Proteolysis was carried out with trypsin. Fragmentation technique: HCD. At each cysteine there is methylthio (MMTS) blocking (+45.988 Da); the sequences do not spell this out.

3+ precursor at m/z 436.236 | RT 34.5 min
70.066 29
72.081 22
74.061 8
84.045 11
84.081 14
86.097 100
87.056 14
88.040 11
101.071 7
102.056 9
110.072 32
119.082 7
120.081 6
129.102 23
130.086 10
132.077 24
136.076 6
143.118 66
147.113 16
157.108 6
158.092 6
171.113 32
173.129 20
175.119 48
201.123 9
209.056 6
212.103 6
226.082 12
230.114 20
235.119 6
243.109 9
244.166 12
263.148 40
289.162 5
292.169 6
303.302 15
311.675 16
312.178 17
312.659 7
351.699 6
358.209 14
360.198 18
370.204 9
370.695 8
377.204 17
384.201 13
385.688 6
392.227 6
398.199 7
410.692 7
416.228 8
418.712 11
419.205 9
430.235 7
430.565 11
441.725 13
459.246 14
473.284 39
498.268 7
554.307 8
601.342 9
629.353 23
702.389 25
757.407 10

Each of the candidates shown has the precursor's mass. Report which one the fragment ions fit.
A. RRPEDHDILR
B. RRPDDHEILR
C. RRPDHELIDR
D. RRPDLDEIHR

Best fit: D
Ion matches (b and y): 2 for A, 3 for B, 3 for C and 8 for D.

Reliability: 99%
Annotation: 70.066 imm P, 84.045 imm E-H2O, 86.097 imm L/I, 88.040 imm D, 102.056 imm E, 110.072 imm H, 157.108 b2²⁺, 158.092 y1-NH3, 175.119 y1, 263.148 b4²⁺, 312.178 y2, 377.204 b6²⁺, 384.201 y9³⁺, 430.235 precursor-H2O³⁺, 430.565 precursor-NH3³⁺, 441.725 b7²⁺, 498.268 b8²⁺, 554.307 y4